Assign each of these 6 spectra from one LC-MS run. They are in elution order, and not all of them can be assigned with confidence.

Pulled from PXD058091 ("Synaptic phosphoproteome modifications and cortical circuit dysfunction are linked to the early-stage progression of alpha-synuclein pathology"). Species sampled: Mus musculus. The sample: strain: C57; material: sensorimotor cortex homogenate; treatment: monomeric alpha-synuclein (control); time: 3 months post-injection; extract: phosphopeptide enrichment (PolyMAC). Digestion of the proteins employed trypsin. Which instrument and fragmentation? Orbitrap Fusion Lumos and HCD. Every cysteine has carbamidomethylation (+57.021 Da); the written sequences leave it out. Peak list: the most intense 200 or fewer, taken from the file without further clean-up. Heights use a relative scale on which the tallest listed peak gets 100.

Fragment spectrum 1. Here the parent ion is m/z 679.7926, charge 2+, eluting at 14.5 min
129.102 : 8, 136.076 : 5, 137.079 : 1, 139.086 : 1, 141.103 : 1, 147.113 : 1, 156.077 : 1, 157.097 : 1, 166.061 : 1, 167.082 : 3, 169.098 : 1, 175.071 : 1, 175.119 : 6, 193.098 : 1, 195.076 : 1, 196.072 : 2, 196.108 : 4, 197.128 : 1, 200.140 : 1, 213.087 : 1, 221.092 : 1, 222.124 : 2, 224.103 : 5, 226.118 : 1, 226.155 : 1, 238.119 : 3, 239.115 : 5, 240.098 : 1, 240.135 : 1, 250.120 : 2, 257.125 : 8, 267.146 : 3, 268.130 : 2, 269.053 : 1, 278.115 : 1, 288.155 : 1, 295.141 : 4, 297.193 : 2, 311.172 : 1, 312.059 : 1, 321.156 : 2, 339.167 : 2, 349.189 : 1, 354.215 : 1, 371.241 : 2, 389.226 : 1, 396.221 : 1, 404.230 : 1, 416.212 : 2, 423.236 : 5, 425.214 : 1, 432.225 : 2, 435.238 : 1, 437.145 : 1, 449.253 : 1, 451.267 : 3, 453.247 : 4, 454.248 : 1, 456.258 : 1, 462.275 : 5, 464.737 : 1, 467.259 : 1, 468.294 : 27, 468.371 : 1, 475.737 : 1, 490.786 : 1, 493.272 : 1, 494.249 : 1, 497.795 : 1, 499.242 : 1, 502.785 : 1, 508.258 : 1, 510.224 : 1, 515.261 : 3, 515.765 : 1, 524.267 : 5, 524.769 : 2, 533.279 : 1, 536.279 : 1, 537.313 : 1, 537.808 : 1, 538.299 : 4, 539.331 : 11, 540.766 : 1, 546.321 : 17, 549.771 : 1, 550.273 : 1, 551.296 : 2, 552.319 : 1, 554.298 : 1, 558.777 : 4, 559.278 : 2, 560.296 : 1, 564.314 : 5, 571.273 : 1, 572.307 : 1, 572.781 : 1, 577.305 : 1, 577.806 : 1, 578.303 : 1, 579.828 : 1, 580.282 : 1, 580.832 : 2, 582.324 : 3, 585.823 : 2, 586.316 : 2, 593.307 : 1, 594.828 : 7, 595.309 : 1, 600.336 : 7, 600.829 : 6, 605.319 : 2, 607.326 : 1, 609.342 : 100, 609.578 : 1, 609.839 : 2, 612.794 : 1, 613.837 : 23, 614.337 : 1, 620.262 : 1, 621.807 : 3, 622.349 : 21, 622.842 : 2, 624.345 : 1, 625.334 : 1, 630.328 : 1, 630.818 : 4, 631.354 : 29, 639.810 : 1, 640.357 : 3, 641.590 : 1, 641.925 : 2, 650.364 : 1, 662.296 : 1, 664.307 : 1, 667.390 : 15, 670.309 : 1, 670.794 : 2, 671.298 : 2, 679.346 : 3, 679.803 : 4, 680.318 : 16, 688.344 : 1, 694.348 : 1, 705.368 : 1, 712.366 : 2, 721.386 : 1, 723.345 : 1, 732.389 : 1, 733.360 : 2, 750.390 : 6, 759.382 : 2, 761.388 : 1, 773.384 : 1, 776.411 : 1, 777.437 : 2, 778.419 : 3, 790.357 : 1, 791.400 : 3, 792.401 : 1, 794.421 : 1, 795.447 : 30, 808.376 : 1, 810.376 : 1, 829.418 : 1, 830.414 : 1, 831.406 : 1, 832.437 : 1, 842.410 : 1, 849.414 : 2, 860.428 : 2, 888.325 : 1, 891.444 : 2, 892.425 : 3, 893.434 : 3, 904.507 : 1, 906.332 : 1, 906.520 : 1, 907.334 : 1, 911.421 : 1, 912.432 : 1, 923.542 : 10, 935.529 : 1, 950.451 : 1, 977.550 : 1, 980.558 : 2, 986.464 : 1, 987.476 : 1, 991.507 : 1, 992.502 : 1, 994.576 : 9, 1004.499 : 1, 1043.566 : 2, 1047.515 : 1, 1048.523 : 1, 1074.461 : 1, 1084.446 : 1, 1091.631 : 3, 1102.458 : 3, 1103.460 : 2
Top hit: GSS[+79.9663]PTHSATPVHT (prob. 0.45)
Peak identities: y2 = 257.125, y10^2+ = 524.267, y2-H2O = 239.115, y11-H3PO4^2+ = 558.777, y4 = 453.247, b11 = 1102.458, y10-H2O^2+ = 515.261, precursor-H2O^2+ = 670.794, y11-H3PO4^2+ iso1 = 559.278, precursor-H2O^2+ iso1 = 671.298, y10^2+ iso1 = 524.769, y8-H2O^2+ = 416.212, b11 iso1 = 1103.460, y7 = 712.366, y8 = 849.414, y8^2+ = 425.214, y10 = 1047.515, b9-H2O = 888.325, y10-H2O^2+ iso1 = 515.765, y8-H2O = 831.406, b11-H2O = 1084.446, b9 = 906.332, y5 = 554.298, b12^2+ = 620.262, y4-H2O = 435.238, y6 = 625.334, y5-H2O = 536.279, y10 iso1 = 1048.523, b9 iso1 = 907.334, y9^2+ = 475.737, a11 = 1074.461, y7-H2O = 694.348, b3 = 312.059, b12-H3PO4^2+ = 571.273, y4 iso1 = 454.248, y6-H2O = 607.326

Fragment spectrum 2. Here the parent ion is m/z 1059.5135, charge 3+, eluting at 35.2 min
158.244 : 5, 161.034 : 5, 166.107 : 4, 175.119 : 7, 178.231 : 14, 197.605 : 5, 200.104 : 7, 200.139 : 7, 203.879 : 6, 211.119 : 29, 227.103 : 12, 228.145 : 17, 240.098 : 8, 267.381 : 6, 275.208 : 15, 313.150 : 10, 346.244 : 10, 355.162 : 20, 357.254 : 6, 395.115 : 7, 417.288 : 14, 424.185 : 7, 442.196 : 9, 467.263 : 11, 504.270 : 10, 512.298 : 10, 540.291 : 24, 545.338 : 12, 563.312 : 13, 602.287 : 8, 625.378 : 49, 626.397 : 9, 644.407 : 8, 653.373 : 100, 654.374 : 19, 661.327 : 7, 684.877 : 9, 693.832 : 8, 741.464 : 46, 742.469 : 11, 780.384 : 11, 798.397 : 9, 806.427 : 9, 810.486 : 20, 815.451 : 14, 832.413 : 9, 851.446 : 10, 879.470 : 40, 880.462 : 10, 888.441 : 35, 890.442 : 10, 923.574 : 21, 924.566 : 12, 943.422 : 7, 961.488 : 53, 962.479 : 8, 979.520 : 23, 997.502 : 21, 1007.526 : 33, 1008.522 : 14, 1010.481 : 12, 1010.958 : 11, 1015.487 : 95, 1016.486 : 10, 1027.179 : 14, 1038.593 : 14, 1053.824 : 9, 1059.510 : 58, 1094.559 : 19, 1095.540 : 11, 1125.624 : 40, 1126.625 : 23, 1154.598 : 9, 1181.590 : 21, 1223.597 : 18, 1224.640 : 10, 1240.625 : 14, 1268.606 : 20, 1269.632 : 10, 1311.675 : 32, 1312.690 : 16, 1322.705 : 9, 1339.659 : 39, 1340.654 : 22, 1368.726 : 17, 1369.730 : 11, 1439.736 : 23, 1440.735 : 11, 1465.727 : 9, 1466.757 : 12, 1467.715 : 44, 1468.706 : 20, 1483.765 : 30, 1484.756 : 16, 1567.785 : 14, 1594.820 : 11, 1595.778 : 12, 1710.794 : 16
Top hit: ARPSQLPEQSSSAQQNGSVSDIS[+79.9663]PVQAAKK with an M+1 precursor (prob. 0.98)
Molecular formula: C128H216N41O51P | Intensity explained: 55%
Peak identities: b6 = 653.373, a6 = 625.378, y7 = 741.464, b14 = 1467.715, b8 = 879.470, y11-H3PO4 = 1125.624, b13 = 1339.659, b9 = 1007.526, b2-NH3 = 211.119, b5 = 540.291, y11-H3PO4 iso1 = 1126.625, b13 iso1 = 1340.654, y9-H3PO4 = 923.574, b11 = 1181.590, b12 = 1268.606, b14 iso1 = 1468.706, y8-H3PO4 = 810.486, internal PEQ = 355.162, b6 iso1 = 654.374, b10 = 1094.559, y11 = 1223.597, b2 = 228.145, y2 = 275.208, a15 = 1567.785, y10-H3PO4 = 1038.593, a12 = 1240.625, y4 = 417.288, b9 iso1 = 1008.522, y11-H3PO4^2+ = 563.312, b15 = 1595.778, y5 = 545.338, internal PE = 227.103, internal PVQAA = 467.263, y7 iso1 = 742.469, y8-H2O = 890.442, y25-H3PO4^2+ = 1269.632, y3 = 346.244, b9^2+ = 504.270, internal PSQ = 313.150, b15^2+ = 798.397, internal PEQS = 442.196, y14-H3PO4^2+ = 684.877, y6 = 644.407, internal AQ = 200.104, internal AK = 200.139, b13-H2O^2+ = 661.327

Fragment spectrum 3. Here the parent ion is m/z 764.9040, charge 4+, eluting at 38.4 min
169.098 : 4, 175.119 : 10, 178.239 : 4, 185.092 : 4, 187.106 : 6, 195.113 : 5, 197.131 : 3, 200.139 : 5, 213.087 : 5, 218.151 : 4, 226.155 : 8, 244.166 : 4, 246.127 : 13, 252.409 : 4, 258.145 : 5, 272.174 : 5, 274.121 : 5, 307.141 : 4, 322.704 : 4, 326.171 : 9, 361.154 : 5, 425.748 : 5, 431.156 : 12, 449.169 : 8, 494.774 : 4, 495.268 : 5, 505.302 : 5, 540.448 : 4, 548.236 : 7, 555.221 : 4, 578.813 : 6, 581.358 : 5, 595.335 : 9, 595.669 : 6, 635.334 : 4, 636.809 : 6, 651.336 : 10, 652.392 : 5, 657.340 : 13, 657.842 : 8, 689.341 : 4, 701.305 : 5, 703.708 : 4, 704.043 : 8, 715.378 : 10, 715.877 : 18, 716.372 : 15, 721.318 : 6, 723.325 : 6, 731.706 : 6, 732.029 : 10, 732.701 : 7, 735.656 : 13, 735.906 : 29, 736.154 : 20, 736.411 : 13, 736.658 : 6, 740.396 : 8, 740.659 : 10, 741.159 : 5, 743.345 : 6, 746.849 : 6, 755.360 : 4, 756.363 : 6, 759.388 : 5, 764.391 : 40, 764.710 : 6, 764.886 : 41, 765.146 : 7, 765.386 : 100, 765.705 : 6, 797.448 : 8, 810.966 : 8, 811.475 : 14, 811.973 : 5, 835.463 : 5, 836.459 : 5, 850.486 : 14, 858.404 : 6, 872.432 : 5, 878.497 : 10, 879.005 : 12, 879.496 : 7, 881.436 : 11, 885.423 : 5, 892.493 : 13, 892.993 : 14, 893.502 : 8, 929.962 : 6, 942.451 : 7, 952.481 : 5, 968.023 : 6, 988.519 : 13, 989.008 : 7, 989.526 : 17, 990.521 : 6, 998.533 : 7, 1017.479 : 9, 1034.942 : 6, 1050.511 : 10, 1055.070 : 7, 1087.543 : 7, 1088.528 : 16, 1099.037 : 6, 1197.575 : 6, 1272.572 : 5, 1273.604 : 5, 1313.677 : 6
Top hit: RAHSAQIAKPIRPGHYPASS[+79.9663]PTAVHAVR with an M+1 precursor (prob. 0.40); or RAHSAQIAKPIRPGHY[+79.9663]PASSPTAVHAVR with an M+1 precursor (prob. 0.30); or RAHSAQIAKPIRPGHYPAS[+79.9663]SPTAVHAVR with an M+1 precursor (prob. 0.10)
Peak identities, assuming the first: b15^2+ iso1 = 811.475, b16^2+ iso1 = 892.993, y8 = 850.486, b16^2+ = 892.493, b6 = 651.336, y1 = 175.119, b6^2+ = 326.171, y9 = 1017.479, b16^3+ = 595.335, b15^2+ = 810.966, b16^2+ iso2 = 893.502, b16^3+ iso1 = 595.669, b18-NH3^2+ = 968.023, y12^2+ = 636.809, y6 = 652.392, b15^2+ iso2 = 811.973, b8 = 835.463, b8 iso1 = 836.459, y8^2+ = 425.748, y5 = 581.358

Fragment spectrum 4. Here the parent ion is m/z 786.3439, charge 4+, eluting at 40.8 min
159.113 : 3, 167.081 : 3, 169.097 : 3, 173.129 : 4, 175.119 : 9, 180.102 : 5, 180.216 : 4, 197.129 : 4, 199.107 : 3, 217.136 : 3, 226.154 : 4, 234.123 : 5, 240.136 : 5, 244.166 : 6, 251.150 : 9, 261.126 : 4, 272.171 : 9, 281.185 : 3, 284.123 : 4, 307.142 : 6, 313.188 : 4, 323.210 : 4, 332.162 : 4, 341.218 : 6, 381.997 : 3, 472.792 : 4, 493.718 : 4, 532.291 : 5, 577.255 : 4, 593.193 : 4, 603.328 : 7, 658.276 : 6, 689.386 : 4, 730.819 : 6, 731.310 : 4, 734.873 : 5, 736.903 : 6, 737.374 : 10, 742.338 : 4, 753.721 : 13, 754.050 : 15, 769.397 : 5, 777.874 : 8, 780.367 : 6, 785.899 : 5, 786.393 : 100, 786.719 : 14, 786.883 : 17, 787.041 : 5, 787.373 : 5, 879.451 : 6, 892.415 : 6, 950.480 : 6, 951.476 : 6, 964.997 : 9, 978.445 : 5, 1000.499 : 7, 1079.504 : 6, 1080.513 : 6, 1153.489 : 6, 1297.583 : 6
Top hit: LHHYDERSDGESDS[+79.9663]PEKEAEFAPYPR with an M+1 precursor (prob. 0.65); or LHHYDERSDGES[+79.9663]DSPEKEAEFAPYPR with an M+1 precursor (prob. 0.25)
Peak identities, assuming the first: y1 = 175.119, y2 = 272.171, b2 = 251.150, y5 = 603.328, y8 = 950.480, b9 = 1153.489, y9 iso1 = 1080.513, y8 iso1 = 951.476, y9 = 1079.504, y7 = 879.451, y4 = 532.291, b9^2+ = 577.255, internal APY = 332.162

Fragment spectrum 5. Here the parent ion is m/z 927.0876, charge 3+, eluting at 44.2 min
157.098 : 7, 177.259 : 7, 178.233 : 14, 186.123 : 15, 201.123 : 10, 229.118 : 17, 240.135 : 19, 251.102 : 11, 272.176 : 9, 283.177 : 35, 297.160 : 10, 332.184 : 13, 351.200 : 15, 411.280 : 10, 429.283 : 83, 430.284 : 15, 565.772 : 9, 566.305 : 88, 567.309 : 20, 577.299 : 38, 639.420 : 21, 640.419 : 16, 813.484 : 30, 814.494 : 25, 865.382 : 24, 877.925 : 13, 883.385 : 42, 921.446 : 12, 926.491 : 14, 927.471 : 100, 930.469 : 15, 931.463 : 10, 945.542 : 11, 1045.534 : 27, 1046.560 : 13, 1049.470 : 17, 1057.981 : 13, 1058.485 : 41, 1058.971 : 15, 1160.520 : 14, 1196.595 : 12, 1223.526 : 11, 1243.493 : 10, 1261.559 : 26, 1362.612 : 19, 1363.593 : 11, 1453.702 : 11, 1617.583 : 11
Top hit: APTRGT[+79.9663]PPWSDGLTTDDSERPQEGK with an M+1 precursor (prob. 0.80); or APT[+79.9663]RGTPPWSDGLTTDDSERPQEGK with an M+1 precursor (prob. 0.10)
Peak identities, assuming the first: b6-H3PO4 = 566.305, y19^2+ iso1 = 1058.485, y11 = 1261.559, b6-H3PO4 iso1 = 567.309, y12 = 1362.612, y19-NH3^2+ = 1049.470, y8 = 930.469, y2-H2O = 186.123, y10 = 1160.520, b7-H3PO4^2+ = 332.184, y19^2+ = 1057.981, b22^2+ = 1223.526

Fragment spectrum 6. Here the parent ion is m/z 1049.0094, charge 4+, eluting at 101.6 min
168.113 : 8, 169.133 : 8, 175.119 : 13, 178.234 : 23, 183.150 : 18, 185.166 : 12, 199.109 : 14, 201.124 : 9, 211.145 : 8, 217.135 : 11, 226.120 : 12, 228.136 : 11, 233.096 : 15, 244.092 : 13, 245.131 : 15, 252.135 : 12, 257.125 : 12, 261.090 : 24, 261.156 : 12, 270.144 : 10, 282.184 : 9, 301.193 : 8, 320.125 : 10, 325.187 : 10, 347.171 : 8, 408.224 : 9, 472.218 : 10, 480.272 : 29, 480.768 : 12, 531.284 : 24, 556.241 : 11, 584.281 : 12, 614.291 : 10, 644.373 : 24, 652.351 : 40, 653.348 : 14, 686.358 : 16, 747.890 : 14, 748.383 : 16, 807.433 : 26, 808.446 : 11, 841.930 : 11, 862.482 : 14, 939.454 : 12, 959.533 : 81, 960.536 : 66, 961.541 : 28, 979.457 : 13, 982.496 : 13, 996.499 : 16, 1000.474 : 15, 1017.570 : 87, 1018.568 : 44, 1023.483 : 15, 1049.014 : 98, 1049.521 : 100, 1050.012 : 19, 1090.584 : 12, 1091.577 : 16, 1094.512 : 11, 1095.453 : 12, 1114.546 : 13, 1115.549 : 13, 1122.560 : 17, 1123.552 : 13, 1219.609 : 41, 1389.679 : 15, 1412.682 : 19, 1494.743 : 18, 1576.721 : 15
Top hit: SQQQKPEEEAVSSSQS[+79.9663]PTATEIPGPLGSGLMPPLPFFNK with an M+2 precursor (prob. 0.25); or SQQQKPEEEAVS[+79.9663]SSQSPTATEIPGPLGSGLMPPLPFFNK with an M+2 precursor (prob. 0.10); or SQQQKPEEEAVSS[+79.9663]SQSPTATEIPGPLGSGLMPPLPFFNK with an M+2 precursor (prob. 0.05); or SQQQKPEEEAVSSS[+79.9663]QSPTATEIPGPLGSGLMPPLPFFNK with an M+2 precursor (prob. 0.05)
Peak identities, assuming the first: y8 = 959.533, y8 iso1 = 960.536, y5 = 652.351, y8^2+ = 480.272, y8 iso2 = 961.541, y7 = 862.482, y5 iso1 = 653.348, y2 = 261.156, y9 = 1090.584, b4 = 472.218, y3 = 408.224